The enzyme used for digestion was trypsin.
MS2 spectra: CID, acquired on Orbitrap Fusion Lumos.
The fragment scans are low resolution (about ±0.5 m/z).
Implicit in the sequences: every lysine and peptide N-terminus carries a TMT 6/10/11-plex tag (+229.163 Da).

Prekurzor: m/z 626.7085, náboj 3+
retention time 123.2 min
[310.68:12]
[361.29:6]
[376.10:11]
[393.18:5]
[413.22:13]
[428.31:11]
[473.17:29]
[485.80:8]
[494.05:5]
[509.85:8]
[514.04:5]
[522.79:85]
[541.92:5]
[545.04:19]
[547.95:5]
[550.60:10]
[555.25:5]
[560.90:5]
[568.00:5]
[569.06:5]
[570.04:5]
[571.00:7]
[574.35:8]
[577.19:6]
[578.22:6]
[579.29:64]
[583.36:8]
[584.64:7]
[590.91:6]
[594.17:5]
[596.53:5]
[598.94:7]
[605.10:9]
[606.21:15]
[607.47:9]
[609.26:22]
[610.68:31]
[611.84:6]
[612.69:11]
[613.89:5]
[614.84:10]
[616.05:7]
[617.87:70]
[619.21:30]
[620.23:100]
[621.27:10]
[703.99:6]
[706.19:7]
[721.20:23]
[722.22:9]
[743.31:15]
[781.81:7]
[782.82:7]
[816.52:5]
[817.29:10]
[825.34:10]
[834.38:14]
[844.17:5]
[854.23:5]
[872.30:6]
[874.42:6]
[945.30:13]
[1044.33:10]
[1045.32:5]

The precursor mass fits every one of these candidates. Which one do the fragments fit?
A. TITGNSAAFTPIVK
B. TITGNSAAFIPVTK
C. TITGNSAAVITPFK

Choice C (TITGNSAAVITPFK). Number of matched b and y ions: 4 for A, 4 for B and 10 for C.

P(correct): 99%
Identified fragments: {"y3^2": 310.68, "y1": 376.10, "b8^2": 473.17, "b9^2": 522.79, "b3": 545.04, "b10^2": 579.29, "y3": 620.23, "y3+i": 621.27, "y4": 721.20, "y4+i": 722.22, "y5-NH3": 817.29, "y5": 834.38, "b7": 874.42, "b8": 945.30, "b9": 1044.33, "b9+i": 1045.32}